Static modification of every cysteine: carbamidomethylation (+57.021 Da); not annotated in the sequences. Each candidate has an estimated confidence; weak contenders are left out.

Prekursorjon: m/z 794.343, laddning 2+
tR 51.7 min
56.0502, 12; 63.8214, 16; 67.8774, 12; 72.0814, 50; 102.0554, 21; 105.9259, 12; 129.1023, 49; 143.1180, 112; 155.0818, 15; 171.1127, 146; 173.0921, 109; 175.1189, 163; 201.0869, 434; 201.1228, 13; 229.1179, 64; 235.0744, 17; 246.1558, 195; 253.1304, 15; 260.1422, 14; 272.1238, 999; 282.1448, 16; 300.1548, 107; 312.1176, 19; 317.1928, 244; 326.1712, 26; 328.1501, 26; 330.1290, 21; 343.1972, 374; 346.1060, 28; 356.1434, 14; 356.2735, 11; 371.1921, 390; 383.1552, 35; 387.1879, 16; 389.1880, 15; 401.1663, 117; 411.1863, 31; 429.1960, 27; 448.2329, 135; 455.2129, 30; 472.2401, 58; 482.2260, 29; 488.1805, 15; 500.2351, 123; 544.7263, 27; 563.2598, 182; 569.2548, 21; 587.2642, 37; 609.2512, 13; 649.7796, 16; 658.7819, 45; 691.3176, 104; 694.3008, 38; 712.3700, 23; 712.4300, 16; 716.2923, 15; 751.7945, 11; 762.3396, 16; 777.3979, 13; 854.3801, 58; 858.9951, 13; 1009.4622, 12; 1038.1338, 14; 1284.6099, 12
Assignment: AEAVESM[+15.9949]YQDMAAR, 99%
Modified residues: oxidation on M7
Elemental formula: C64H102N18O25S2
Matched intensity: 87%
Cleavages seen: 12 of 13
Taxon: Cryptococcus neoformans
Stretches of unproven order: A1-E2
Peaks accounted for: 272.1238 -> b3, 201.0869 -> b2, 371.1921 -> b4, 343.1972 -> a4, 317.1928 -> y3, 246.1558 -> y2, 563.2598 -> y5, 175.1189 -> y1, 171.1127 -> int AV, 448.2329 -> y4, 500.2351 -> b5, 143.1180 -> int AV-28, 173.0921 -> a2, 300.1548 -> int EAV, 691.3176 -> y6, 229.1179 -> int VE, 854.3801 -> y7, 472.2401 -> a5, 72.0814 -> V immonium, 658.7819 -> y11^2, 694.3008 -> y12^2, 587.2642 -> b6, 482.2260 -> b5-18, 429.1960 -> int EAVE, 544.7263 -> y9^2, 569.2548 -> b6-18, 102.0554 -> E immonium, 235.0744 -> int SM[+15.9949], 282.1448 -> int EAV-18, 762.3396 -> parent-64^2, 387.1879 -> int AVES, 649.7796 -> y11-18^2, 716.2923 -> b7-18, 201.1228 -> int VE-28, 609.2512 -> y10^2

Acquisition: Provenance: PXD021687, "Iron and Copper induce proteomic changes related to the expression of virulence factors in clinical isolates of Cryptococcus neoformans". organism=Cryptococcus neoformans VNI. Sample conditions: strain: clinical isolate 2807 (VNI); material: cytoplasmic protein extract of yeast cells; medium: minimal medium. Protease for the digest: trypsin. Analysis was carried out on Q Exactive HF.